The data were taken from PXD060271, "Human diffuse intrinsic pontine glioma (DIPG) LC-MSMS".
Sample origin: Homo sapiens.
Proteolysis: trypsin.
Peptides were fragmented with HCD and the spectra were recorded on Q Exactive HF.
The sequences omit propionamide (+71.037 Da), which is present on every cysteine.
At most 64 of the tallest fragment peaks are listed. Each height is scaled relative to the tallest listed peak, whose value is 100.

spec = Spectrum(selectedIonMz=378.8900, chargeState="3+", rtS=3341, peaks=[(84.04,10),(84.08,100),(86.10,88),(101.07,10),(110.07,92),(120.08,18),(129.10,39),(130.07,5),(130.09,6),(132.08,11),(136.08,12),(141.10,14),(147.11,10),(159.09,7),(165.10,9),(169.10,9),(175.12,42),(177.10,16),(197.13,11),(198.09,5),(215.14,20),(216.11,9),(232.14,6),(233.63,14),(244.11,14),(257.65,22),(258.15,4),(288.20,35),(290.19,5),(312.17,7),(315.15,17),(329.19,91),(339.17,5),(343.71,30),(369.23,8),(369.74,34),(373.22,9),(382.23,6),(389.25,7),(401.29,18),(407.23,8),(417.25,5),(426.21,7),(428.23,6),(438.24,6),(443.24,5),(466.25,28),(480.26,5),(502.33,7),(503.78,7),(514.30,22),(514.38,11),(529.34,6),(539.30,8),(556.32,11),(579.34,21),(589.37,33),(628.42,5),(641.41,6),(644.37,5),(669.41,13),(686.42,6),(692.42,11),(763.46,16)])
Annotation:
84.08  immonium K-NH3
110.07  immonium H
329.19  y3
86.10  immonium L/I
175.12  y1
466.25  y4
579.34  y5
315.15  int. GWA
763.46  y7
233.63  y4++
244.11  int. GW
669.41  b6
692.42  y6
556.32  b5
373.22  precursor-NH3+++
216.11  int. GW-CO
169.10  b2-NH3
165.10  y3++
539.30  b5-NH3
312.17  y3-NH3
426.21  b4-NH3
159.09  immonium W
503.78  y9++
641.41  a6
382.23  y7++
428.23  int. GWAL
232.14  y2
443.24  b4
Best candidate: KGWALLHPGR
Confidence in the match: 99%
Mods: none | Theoretical neutral mass: 1133.6458 Da | Mass error: +2.1 ppm | Share of listed intensity explained: 58% | Cleavages seen: 8 of 9 | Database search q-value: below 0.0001 | Protein: Multifunctional procollagen lysine hydroxylase and glycosyltransferase LH3 (PLOD3, O60568) | Residues: 705-714 | Precursor neutral mass: 1133.648 Da